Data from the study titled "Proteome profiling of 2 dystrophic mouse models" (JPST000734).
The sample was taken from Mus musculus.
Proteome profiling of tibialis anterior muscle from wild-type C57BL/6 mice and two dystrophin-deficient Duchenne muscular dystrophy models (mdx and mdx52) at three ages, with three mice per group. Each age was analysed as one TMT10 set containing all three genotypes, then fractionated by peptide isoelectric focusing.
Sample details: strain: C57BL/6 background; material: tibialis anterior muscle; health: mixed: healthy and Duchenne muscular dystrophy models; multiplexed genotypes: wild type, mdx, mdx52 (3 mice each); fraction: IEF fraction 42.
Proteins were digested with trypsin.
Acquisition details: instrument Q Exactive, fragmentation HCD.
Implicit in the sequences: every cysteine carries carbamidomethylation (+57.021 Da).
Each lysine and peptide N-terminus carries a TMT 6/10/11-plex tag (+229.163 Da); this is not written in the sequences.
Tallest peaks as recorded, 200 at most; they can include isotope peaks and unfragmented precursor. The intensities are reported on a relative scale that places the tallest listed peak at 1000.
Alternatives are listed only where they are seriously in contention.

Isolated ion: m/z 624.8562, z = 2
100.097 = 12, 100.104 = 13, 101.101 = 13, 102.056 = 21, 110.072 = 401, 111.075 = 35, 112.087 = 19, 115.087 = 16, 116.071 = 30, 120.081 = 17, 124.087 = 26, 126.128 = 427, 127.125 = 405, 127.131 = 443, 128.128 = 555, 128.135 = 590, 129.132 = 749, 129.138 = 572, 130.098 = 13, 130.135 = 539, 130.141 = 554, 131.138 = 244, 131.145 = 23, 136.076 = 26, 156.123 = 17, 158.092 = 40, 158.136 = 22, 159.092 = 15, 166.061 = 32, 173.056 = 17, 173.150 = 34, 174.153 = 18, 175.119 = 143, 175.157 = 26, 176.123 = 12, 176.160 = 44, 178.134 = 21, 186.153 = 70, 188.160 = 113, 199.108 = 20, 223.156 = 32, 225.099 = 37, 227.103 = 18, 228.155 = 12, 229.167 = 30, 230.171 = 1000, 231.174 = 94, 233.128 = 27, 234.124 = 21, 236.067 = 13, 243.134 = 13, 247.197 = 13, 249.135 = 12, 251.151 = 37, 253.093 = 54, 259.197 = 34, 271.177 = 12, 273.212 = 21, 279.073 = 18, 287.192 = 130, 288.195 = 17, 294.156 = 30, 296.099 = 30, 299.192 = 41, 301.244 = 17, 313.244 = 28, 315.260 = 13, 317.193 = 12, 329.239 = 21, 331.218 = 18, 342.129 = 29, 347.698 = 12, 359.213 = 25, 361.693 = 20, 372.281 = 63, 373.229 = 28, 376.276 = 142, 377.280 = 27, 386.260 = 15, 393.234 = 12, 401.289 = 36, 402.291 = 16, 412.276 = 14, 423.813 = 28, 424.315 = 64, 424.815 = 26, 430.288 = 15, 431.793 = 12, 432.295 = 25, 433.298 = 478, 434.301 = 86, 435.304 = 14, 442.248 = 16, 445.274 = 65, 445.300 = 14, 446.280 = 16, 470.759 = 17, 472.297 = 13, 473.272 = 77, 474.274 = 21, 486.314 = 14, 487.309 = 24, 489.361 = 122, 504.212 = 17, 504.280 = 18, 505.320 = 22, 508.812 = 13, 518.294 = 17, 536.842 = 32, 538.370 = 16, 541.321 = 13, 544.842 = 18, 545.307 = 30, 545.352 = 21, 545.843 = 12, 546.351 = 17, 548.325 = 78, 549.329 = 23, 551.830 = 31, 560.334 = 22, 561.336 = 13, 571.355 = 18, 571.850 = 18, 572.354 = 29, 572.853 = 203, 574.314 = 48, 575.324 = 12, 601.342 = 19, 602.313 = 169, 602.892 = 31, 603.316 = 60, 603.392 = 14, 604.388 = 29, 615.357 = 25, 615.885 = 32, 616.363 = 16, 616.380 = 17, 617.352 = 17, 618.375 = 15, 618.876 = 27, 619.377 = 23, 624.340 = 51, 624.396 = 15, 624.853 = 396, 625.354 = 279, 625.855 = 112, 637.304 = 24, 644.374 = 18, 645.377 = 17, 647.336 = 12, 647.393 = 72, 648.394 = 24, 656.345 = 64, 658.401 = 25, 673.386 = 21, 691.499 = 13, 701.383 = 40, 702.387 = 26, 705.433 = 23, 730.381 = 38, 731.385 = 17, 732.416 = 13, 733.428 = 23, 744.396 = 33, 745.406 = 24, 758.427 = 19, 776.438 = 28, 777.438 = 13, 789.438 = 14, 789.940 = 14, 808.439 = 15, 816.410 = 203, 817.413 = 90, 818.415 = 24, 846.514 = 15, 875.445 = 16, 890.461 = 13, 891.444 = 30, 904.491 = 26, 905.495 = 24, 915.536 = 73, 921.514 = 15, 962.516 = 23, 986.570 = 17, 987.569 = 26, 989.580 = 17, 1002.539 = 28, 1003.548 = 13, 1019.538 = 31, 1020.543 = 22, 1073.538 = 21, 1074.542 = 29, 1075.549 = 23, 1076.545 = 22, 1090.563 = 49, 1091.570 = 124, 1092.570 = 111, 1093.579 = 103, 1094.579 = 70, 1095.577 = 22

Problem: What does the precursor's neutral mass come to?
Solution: Take the m/z, subtract 1.00728, multiply what remains by 2, and you get 1247.698 Da.

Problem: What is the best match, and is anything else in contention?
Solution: GWEVDGK - very strong, 99%

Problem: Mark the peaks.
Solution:
m/z 102.06: E immonium
m/z 126.13: reporter ion
m/z 127.13: reporter ion
m/z 127.13: reporter ion
m/z 128.13: reporter ion
m/z 128.14: reporter ion
m/z 129.13: reporter ion
m/z 129.14: reporter ion
m/z 130.14: reporter ion
m/z 130.14: reporter ion
m/z 131.14: reporter ion
m/z 131.15: reporter ion
m/z 159.09: W immonium
m/z 230.17: intact tag
m/z 231.17: intact tag isotope
m/z 259.20: a1
m/z 287.19: b1
m/z 288.20: b1 isotope
m/z 376.28: y1
m/z 377.28: y1 isotope
m/z 433.30: y2
m/z 434.30: y2 isotope
m/z 435.30: y2 2nd isotope
m/z 445.27: a2
m/z 446.28: a2 isotope
m/z 473.27: b2
m/z 474.27: b2 isotope
m/z 548.33: y3
m/z 549.33: y3 isotope
m/z 574.31: a3
m/z 602.31: b3
m/z 603.32: b3 isotope
m/z 624.85: parent^2
m/z 625.35: parent^2 isotope
m/z 625.86: parent^2 2nd isotope
m/z 647.39: y4
m/z 648.39: y4 isotope
m/z 673.39: a4
m/z 701.38: b4
m/z 702.39: b4 isotope
m/z 758.43: y5-H2O
m/z 776.44: y5
m/z 777.44: y5 isotope
m/z 816.41: b5
m/z 817.41: b5 isotope
m/z 818.42: b5 2nd isotope
m/z 962.52: y6

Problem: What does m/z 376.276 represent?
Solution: m/z 376.276 is labelled y1, which refers to the last residue (K), charge 1+.

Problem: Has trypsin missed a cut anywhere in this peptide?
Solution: The peptide contains none.

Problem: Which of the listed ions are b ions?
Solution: b1, b2, b3, b4 and b5.